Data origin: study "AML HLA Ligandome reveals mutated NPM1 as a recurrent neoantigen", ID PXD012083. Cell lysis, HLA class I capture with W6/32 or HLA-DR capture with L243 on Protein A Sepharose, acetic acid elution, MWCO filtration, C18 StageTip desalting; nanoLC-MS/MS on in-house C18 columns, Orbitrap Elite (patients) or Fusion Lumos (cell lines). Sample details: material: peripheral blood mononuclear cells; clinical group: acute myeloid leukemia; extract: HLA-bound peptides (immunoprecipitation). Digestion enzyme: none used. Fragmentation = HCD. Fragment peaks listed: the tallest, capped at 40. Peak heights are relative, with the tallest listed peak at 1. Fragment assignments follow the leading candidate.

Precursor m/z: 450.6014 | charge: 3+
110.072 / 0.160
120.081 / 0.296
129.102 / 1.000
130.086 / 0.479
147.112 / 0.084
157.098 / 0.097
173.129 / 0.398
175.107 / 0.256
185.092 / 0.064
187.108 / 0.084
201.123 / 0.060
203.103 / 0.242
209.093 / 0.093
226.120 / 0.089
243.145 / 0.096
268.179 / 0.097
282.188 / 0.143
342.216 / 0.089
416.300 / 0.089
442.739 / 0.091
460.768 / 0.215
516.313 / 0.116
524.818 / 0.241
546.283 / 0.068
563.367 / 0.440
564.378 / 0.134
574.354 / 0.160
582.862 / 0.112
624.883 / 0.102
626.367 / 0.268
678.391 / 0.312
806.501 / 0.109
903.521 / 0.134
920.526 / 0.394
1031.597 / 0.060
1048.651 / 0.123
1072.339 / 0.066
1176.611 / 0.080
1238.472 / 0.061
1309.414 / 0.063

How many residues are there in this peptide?
Residue count: 11.

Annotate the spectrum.
F immonium (120.081), internal TV-28 (173.129), a2 (175.107), b2-18 (185.092), internal TV (201.123), b2 (203.103), internal KN (243.145), y4^2 (282.188), internal VKN (342.216), y7^2 (460.768), y8-17^2 (516.313), y8^2 (524.818), y4 (563.367), y9^2 (574.354), y10^2 (624.883), y5 (678.391), y6 (806.501), y7-17 (903.521), y7 (920.526), y8-17 (1031.597)

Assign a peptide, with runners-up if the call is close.
TTVKNKDIRKF (confidence 99%)